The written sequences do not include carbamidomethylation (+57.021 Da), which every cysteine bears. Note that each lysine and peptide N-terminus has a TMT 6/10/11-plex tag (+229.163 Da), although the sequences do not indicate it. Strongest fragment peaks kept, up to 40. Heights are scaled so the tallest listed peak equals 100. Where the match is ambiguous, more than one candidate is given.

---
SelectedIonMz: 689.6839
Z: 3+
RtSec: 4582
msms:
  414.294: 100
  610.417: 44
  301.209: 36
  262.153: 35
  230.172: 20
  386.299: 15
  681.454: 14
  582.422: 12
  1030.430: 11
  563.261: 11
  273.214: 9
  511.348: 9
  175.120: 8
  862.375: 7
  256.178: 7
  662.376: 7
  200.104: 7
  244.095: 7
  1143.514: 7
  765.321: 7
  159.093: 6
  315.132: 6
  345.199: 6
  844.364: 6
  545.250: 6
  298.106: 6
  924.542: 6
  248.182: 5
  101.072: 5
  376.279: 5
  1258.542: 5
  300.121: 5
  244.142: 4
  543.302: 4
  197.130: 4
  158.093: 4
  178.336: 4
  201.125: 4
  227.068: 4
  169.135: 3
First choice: AIPVAQDLN[-17.0265]APSDWDSR (confidence 70%); alternatively another sequence or form (confidence 30%)
Assignments:
- 175.120: y(1)
- 262.153: y(2)
- 563.261: y(4)
- 765.321: y(6)
- 862.375: y(7)
- 1030.430: y(9)
- 1143.514: y(10)
- 1258.542: y(11)
- 301.209: b(1)
- 414.294: b(2)
- 511.348: b(3)
- 610.417: b(4)
- 681.454: b(5)
- 924.542: b(7)
- 158.093: y(1)-NH3
- 244.142: y(2)-H2O
- 545.250: y(4)-H2O
- 844.364: y(7)-H2O
- 273.214: a(1)
- 386.299: a(2)
- 582.422: a(4)
- 169.135: internal PV-CO
- 197.130: internal PV
- 200.104: internal AQ
- 244.095: internal QD
- 300.121: internal PSD
- 315.132: internal AQD
- 101.072: Q immonium
- 159.093: W immonium
- 230.172: intact tag

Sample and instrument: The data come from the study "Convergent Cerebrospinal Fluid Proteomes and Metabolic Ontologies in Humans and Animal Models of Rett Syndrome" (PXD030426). The study covers Homo sapiens and Rattus norvegicus. Proteins were cut into peptides with trypsin. For these measurements the instrument was Orbitrap Fusion Lumos and fragmentation was done by HCD.